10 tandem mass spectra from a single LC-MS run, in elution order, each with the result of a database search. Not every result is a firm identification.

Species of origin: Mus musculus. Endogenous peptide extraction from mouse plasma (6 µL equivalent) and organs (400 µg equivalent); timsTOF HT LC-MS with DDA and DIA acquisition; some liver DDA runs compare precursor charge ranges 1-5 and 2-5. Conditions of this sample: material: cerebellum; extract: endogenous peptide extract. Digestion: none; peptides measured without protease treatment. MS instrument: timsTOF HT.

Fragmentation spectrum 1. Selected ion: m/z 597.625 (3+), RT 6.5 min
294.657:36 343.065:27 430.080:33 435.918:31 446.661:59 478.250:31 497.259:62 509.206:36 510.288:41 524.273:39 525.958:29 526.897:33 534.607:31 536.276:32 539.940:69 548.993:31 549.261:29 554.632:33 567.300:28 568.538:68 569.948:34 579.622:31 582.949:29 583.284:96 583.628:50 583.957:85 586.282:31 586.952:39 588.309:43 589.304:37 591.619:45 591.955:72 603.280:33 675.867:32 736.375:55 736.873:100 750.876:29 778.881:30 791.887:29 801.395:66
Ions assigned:
- y(6), 588.309
- y(6)++, 294.657
- y(16)+++, 539.940
- y(15)-NH3++, 736.375
- p-H2O+++, 591.619
- p-NH3+++, 591.955
Likeliest peptide: (+42.01)-MEGQTRSGSARPGTRTG
Match confidence: low, 60%
Also possible: other (low, 40%)

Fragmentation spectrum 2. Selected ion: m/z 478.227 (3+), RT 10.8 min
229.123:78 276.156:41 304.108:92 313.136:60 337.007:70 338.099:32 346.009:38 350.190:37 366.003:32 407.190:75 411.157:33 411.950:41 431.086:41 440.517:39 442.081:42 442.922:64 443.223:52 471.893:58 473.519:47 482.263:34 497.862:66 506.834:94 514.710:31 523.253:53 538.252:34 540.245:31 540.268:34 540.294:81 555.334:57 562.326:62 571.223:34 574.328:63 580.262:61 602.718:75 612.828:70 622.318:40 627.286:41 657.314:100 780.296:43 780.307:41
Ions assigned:
- y(2), 276.156
- y(3), 407.190
- y(6), 780.307
- b(4), 443.223
- b(5), 540.268
- b(5)-NH3, 523.253
Likeliest peptide: GKEQPLDEEMKE
Match confidence: high, 90%

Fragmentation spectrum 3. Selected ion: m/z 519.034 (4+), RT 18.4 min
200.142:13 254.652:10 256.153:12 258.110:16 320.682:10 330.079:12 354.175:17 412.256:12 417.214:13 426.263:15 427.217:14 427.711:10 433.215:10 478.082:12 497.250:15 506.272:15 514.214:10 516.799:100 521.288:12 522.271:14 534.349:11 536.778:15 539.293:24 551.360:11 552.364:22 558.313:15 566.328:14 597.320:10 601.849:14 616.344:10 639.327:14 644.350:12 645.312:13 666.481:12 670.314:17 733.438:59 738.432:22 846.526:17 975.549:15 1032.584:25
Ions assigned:
- y(6), 733.438
- y(7), 846.526
- y(8), 975.549
- y(9), 1032.584
- y(9)++, 516.799
- y(10)++, 566.328
- y(11)++, 601.849
- y(14)+++, 506.272
- b(6)-H2O, 539.293
- b(9)-H2O++, 427.217
- b(9)-NH3++, 427.711
- a(2), 200.142
- internal-GEA, 258.110
- internal-PRGKL, 552.364
Likeliest peptide: QVKGGSQGEAVGELPRGKLY
Match confidence: high, 90%

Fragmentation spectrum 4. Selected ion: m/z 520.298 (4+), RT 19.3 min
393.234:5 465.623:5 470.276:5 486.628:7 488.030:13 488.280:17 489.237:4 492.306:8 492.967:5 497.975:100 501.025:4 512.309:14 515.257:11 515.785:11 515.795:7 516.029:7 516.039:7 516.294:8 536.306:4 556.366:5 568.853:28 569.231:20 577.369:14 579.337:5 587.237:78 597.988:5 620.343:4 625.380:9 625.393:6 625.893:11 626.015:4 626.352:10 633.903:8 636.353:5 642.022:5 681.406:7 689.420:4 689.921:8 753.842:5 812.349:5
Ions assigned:
- y(7)++, 393.234
- y(10)++, 577.369
- y(11)++, 633.903
- y(12)+++, 465.623
- y(13)+++, 497.975
- y(14)+++, 536.306
- y(15)+++, 579.337
- y(17)++++, 488.030
- b(5), 587.237
- b(7), 812.349
- y(9)-NH3++, 512.309
- y(10)-NH3++, 568.853
- y(11)-NH3++, 625.393
- y(12)-NH3++, 689.420
- b(5)-H2O, 569.231
- p-H2O++++, 515.795
- p-NH3++++, 516.039
- y(17)++++ 13C, 488.280
- p-NH3++++ 13C, 516.294
Likeliest peptide: EGREDPQLLVRVRGGQLR
Match confidence: high, 90%

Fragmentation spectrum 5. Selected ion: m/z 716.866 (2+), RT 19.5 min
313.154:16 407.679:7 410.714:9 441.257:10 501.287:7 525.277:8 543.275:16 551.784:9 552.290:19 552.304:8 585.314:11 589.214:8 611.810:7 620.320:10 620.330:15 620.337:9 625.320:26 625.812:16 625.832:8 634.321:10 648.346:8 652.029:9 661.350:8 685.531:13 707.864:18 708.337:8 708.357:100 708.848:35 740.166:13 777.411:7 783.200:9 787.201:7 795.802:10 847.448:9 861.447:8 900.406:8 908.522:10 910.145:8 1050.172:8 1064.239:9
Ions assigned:
- y(2), 313.154
- y(3), 441.257
- y(5), 585.314
- y(9)++, 552.304
- b(11)++, 634.321
- b(10)-H2O++, 551.784
- b(10)-NH3++, 552.290
- b(11)-H2O++, 625.320
- b(11)-NH3++, 625.812
- p-H2O++, 707.864
- p-NH3++, 708.357
Likeliest peptide: QNSVKQYSGKFF
Match confidence: high, 90%

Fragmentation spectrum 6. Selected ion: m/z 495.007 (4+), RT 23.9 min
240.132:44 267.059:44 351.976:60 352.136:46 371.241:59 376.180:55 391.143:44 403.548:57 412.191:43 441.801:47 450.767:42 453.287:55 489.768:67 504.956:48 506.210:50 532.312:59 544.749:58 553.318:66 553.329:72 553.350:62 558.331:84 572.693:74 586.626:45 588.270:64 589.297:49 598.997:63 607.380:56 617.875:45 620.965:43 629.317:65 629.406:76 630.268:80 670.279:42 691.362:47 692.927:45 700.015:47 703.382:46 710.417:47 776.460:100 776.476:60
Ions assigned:
- y(5), 629.406
- y(6), 776.460
- y(9)++, 553.318
- b(6), 630.268
Likeliest peptide: GEEKGENQNSKFEVRLL
Match confidence: high, 90%

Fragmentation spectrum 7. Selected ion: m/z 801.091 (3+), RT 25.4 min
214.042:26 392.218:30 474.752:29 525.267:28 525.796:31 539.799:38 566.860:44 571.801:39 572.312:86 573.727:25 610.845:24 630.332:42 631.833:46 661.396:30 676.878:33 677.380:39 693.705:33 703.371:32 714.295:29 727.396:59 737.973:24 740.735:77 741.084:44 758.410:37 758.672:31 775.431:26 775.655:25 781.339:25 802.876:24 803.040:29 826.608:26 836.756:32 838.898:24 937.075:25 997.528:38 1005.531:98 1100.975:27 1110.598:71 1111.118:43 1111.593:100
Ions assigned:
- y(3), 392.218
- y(8)++, 474.752
- y(9)++, 525.267
- y(11)++, 630.332
- b(11)++, 571.801
- b(13)++, 676.878
- b(14)++, 727.396
- b(19)++, 1005.531
- b(21)++, 1110.598
- b(13)++ 13C, 677.380
Likeliest peptide: GEKLSPKSDISPLTPRESSPLY
Match confidence: low, 60%
Also possible: other (low, 40%)

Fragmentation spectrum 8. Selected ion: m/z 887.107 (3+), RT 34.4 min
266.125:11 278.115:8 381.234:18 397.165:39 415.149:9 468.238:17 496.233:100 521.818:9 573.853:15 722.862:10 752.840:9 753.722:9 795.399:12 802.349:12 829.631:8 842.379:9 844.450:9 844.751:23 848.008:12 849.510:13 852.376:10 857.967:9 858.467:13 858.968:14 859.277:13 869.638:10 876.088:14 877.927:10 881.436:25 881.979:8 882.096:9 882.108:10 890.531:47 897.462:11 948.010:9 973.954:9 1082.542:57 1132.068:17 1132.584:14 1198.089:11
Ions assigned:
- y(19)++, 1082.542
- y(20)++, 1132.068
- b(3), 266.125
- b(4), 397.165
- b(5), 496.233
- b(16)++, 842.379
- a(5), 468.238
- p-NH3+++, 881.436
Likeliest peptide: AGHMVPSDQGEMALKMMKLVTKQE
Match confidence: low, 60%
Also possible: other (low, 40%)

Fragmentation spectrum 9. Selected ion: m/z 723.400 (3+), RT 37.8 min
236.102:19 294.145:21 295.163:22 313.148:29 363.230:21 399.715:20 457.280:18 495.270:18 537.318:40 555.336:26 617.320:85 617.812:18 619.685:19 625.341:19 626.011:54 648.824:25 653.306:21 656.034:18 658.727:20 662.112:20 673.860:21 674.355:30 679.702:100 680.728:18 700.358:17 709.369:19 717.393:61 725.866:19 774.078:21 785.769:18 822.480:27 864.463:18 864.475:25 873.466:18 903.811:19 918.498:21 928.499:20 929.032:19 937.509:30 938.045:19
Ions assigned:
- y(2), 295.163
- y(7), 822.480
- y(15)++, 864.475
- b(3), 313.148
- b(11)++, 617.320
- b(12)++, 673.860
- b(13)++, 709.369
- b(16)++, 873.466
- b(17)++, 937.509
- b(13)-H2O++, 700.358
- b(16)-H2O++, 864.463
- b(17)-H2O++, 928.499
- p-H2O+++, 717.393
- internal-KAEK, 457.280
- b(12)++ 13C, 674.355
Likeliest peptide: (+42.01)-AAQKINEGLEHLAKAEKYL
Match confidence: high, 90%

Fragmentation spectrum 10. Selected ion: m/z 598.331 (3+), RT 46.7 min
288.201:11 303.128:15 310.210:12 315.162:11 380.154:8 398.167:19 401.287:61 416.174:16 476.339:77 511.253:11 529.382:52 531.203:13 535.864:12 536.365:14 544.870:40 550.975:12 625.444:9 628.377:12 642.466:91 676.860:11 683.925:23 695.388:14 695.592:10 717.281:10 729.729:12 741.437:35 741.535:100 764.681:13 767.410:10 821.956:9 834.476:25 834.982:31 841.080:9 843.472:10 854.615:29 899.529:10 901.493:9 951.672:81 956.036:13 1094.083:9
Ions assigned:
- y(4), 529.382
- y(5), 642.466
- y(6), 741.535
- y(7), 854.615
- y(5)-NH3, 625.444
Likeliest peptide: FCAM(+15.99)ENQVLVIRIKI
Match confidence: high, 90%